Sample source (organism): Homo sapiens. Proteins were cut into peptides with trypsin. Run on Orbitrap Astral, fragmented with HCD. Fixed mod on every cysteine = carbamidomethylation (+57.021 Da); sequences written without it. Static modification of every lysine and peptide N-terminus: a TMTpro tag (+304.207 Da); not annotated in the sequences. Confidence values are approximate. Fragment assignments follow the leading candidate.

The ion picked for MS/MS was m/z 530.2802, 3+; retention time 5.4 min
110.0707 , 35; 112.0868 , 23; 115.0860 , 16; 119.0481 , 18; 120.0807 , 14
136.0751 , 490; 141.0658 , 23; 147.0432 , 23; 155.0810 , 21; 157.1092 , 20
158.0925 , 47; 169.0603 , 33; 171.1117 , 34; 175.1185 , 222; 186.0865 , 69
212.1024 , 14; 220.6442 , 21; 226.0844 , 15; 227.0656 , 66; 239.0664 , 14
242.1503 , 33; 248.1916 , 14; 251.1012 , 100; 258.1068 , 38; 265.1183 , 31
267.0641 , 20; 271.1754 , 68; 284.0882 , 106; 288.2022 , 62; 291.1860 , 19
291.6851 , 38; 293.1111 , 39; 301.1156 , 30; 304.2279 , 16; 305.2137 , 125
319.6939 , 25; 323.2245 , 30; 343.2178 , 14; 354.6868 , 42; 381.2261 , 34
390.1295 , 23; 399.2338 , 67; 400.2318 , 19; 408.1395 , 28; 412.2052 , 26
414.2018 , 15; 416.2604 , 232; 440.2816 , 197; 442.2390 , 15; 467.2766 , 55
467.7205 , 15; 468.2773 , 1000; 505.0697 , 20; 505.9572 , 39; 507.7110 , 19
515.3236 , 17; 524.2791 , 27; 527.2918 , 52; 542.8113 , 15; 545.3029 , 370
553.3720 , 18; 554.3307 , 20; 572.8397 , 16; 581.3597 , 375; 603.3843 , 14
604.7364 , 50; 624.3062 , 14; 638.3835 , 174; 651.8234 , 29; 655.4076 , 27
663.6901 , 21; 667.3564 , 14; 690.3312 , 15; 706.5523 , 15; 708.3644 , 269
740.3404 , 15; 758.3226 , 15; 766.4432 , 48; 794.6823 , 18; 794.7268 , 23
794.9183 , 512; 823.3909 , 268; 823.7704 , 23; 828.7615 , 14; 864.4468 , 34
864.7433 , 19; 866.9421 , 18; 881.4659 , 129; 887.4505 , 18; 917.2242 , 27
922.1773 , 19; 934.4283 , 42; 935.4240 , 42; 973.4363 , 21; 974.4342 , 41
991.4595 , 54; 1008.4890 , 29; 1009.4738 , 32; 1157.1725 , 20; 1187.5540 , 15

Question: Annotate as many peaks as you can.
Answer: 175.1185 -> y1; 288.2022 -> y2; 416.2604 -> y3; 545.3029 -> y4; 708.3644 -> y5; 354.6868 -> y5++; 823.3909 -> y6; 468.2773 -> b1; 581.3597 -> b2; 638.3835 -> b3; 766.4432 -> b4; 881.4659 -> b5; 157.1092 -> y1-H2O; 158.0925 -> y1-NH3; 271.1754 -> y2-NH3; 399.2338 -> y3-NH3; 527.2918 -> y4-H2O; 934.4283 -> y7-NH3; 467.7205 -> y7-NH3++; 864.4468 -> b5-NH3; 440.2816 -> a1; 524.2791 -> p-H2O+++; 794.9183 -> p++; 171.1117 -> internal-LG; 186.0865 -> internal-GQ; 242.1503 -> internal-QL; 258.1068 -> internal-EQ; 265.1183 -> internal-YE-CO; 293.1111 -> internal-YE; 301.1156 -> internal-GQD; 390.1295 -> internal-DYE-H2O; 408.1395 -> internal-DYE; 112.0868 -> imm(R-NH3); 136.0751 -> imm(Y); 305.2137 -> intact tag; 935.4240 -> y7-NH3 isotope

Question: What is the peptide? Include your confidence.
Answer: YLGQDYEQLR (prob. 99%)